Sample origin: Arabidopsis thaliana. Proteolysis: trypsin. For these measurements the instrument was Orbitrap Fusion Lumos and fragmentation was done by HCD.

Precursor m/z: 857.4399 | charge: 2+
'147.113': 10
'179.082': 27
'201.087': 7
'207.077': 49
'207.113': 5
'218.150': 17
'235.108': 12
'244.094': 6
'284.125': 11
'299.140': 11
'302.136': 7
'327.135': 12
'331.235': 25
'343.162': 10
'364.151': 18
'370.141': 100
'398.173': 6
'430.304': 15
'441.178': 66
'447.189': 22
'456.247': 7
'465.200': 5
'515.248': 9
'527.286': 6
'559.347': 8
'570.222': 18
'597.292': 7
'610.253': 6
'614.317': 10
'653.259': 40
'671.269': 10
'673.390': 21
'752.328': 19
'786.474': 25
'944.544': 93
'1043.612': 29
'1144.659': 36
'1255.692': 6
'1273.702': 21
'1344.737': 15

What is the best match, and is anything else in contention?
(+43.01)-YYAETVSALNEVLAK [fairly high, 90%]

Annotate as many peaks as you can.
y1 = 147.113, a1 = 179.082, int. AE = 201.087, b1 = 207.077, int. YA-28 = 207.113, y2 = 218.150, int. YA = 235.108, int. NE = 244.094, int. AET-18 = 284.125, int. AET = 302.136, y3 = 331.235, int. NEV = 343.162, int. YAE = 364.151, b2 = 370.141, y4 = 430.304, b3 = 441.178, int. LNEV = 456.247, int. YAET = 465.200, y5 = 559.347, b4 = 570.222, b5-18 = 653.259, b5 = 671.269, y6 = 673.390, b6-18 = 752.328, y7 = 786.474, y9 = 944.544, y10 = 1043.612, y11 = 1144.659, y12-18 = 1255.692, y12 = 1273.702, y13 = 1344.737

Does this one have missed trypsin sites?
No.

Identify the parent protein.
Oxygen-evolving enhancer protein 3-1, chloroplastic (PSBQ1, Q9XFT3), residues 208 to 222 (shared; other genes: 3).

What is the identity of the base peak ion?
Peak m/z 370.141 -> b2: the first 2 residues (YY), charge 1+.